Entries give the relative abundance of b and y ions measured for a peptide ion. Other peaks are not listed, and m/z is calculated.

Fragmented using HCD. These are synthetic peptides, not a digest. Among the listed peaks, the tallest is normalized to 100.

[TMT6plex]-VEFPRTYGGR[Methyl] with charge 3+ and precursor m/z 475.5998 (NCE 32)
189.1346/14.0 y1,
233.6241/3.0 y4++,
246.1561/3.0 y2,
303.1775/23.0 y3,
329.2386/11.0 b1,
362.1985/2.0 y6++,
410.7249/9.0 y7++,
429.7554/24.0 b5++,
458.2812/89.0 b2,
466.2408/26.0 y4,
480.2792/5.0 b6++,
484.2591/100.0 y8++,
548.7803/14.0 y9++,
567.2885/42.0 y5,
590.3217/7.0 b8++,
605.3496/61.0 b3,
618.8323/23.0 b9++

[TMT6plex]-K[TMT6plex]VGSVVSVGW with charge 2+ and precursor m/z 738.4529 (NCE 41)
205.0972/18.0 y1,
262.1186/28.0 y2,
361.1870/1.0 y3,
465.3128/100.0 b5++,
514.8470/68.0 b6++,
558.3631/56.0 b7++,
587.4281/25.0 b1,
607.8973/2.0 b8++,
636.4080/3.0 b9++,
686.4965/9.0 b2,
743.5180/9.0 b3,
830.5500/33.0 b4,
929.6184/27.0 b5,
1028.6869/14.0 b6,
1115.7189/12.0 b7,
1214.7872/1.0 b8,
1271.8087/1.0 b9

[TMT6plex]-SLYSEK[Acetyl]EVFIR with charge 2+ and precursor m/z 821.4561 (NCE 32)
175.1190/100.0 y1,
288.2030/14.0 y2,
317.2022/72.0 b1,
430.2863/70.0 b2,
435.2714/23.0 y3,
481.7689/4.0 y7++,
490.2685/27.0 b6++,
534.3398/52.0 y4,
554.7898/29.0 b7++,
593.3496/57.0 b3,
604.3240/4.0 b8++,
663.3824/9.0 y5,
680.3817/23.0 b4,
809.4243/47.0 b5,
833.4880/42.0 y6,
962.5306/10.0 y7,
979.5298/24.0 b6,
1049.5626/41.0 y8,
1108.5724/69.0 b7,
1207.6407/43.0 b8,
1212.6259/45.0 y9,
1325.7100/25.0 y10,
1354.7092/22.0 b9,
1467.7932/14.0 b10

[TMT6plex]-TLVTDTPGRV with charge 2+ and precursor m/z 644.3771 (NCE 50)
118.0863/1.0 y1,
274.1874/6.0 y2,
331.2179/100.0 b1,
428.2616/26.0 y4,
444.3019/93.0 b2,
529.3093/43.0 y5,
543.3704/43.0 b3,
585.8376/2.0 b9++,
644.4180/11.0 b4,
745.3839/8.0 y7,
759.4450/50.0 b5,
860.4927/3.0 b6,
957.5454/1.0 b7,
1014.5669/2.0 b8

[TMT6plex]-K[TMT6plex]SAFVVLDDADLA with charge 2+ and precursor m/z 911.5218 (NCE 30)
203.1390/3.0 y2,
545.8549/30.0 b6++,
587.4281/3.0 b1,
602.3969/14.0 b7++,
659.9104/24.0 b8++,
717.4238/35.0 b9++,
745.4973/2.0 b3,
752.9424/14.0 b10++,
810.4559/100.0 b11++,
866.9979/12.0 b12++,
892.5657/4.0 b4,
991.6341/7.0 b5,
1090.7025/7.0 b6,
1203.7865/2.0 b7,
1318.8135/2.0 b8,
1433.8405/1.0 b9,
1619.9045/1.0 b11

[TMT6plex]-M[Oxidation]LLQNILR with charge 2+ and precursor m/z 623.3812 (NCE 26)
175.1190/100.0 y1,
288.2030/9.3 y2,
377.2056/21.3 b1,
401.2871/4.0 y3,
490.2897/12.0 b2,
515.3300/6.7 y4,
603.3737/16.0 b3

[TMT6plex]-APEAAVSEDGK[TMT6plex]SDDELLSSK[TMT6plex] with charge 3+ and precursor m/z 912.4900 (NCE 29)
301.2073/100.0 b1,
376.2757/17.0 y1,
398.2601/3.0 b2,
463.3078/16.0 y2,
527.3027/18.0 b3,
550.3398/29.0 y3,
598.3398/11.0 b4,
663.4238/16.0 y4,
669.3769/17.0 b5,
757.4167/9.0 b11++,
768.4453/14.0 b6,
776.5079/12.0 y5,
790.4508/2.0 y10++,
800.9328/4.0 b12++,
818.9615/76.0 y11++,
855.4774/4.0 b7,
858.4462/22.0 b13++,
876.4750/12.0 y12++,
905.5505/32.0 y6,
915.9597/30.0 b14++,
940.9963/3.0 y13++,
980.4810/11.0 b15++,
984.5200/20.0 b8,
1020.5775/23.0 y7,
1034.0465/8.0 y15++,
1037.0231/10.0 b16++,
1069.5651/5.0 y16++,
1093.5651/8.0 b17++,
1099.5469/42.0 b9,
1105.0836/12.0 y17++,
1135.6044/5.0 y8,
1137.0811/3.0 b18++,
1156.5684/2.0 b10,
1169.6050/2.0 y18++,
1180.5970/2.0 b19++,
1218.1313/44.0 y19++,
1222.6365/11.0 y9,
1636.9158/3.0 y11